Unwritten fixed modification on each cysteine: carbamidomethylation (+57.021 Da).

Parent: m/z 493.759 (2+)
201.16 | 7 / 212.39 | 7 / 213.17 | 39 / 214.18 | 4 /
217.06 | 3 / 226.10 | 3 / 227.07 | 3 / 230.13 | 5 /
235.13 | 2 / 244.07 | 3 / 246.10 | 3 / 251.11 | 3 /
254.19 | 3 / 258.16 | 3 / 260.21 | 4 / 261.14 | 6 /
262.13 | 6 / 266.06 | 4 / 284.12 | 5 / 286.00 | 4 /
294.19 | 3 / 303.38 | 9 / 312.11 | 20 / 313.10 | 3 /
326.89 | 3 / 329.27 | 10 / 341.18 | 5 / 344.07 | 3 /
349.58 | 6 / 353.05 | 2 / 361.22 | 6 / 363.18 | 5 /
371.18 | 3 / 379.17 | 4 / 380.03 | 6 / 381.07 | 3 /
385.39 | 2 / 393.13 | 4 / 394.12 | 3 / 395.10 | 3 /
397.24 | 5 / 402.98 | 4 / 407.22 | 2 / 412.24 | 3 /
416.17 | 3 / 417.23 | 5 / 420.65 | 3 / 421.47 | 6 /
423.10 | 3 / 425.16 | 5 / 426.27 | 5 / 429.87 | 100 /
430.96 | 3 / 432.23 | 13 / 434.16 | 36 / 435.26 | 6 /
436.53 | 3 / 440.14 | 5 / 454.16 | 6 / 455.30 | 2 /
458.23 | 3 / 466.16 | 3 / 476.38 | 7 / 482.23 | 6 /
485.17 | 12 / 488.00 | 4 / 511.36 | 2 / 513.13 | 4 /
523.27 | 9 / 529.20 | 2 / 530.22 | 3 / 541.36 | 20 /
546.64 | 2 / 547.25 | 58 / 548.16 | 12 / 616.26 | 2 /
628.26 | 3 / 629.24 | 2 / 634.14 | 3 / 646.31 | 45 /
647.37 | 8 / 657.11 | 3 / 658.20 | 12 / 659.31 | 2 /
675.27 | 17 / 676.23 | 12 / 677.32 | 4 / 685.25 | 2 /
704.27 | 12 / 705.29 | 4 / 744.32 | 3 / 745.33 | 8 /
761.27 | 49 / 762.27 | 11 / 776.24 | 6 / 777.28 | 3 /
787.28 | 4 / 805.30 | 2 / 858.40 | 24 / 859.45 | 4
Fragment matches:
ion	m/z
y(3) +MQR	434.16
y(4) +L	547.25
y(5) +V	646.31
y(6) +D	761.27
y(7) +P	858.40
y(7)++	429.87
b(3) +GAP	226.10
b(4) +D	341.18
b(5) +V	440.14
y(3)-H2O	416.17
y(4)-NH3	530.22
y(6)-NH3	744.32
y(3) 13C	435.26
y(4) 13C	548.16
y(5) 13C	647.37
y(6) 13C	762.27
y(7) 13C	859.45
ID: GAPDVLMQR (confidence 99%)
Modified residues: none
Formula: C41H71N13O13S
Monoisotopic mass: 985.5015 Da
Matched intensity: 45%
Bond coverage: 5 of 8
Species: Bacillus subtilis
Measured neutral mass: 985.503 Da

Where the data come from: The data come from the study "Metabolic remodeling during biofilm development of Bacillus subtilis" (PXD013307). Sample from Bacillus subtilis subsp. subtilis NCIB 3610 = ATCC 6051 = DSM 10. Conditions of this sample: strain: NCIB 3610; material: pellicle biofilm cells; time: 32 h. Peptides were produced with trypsin as the protease. Frag. method: HCD. Fragment masses are of low resolution, good to about 0.5 m/z.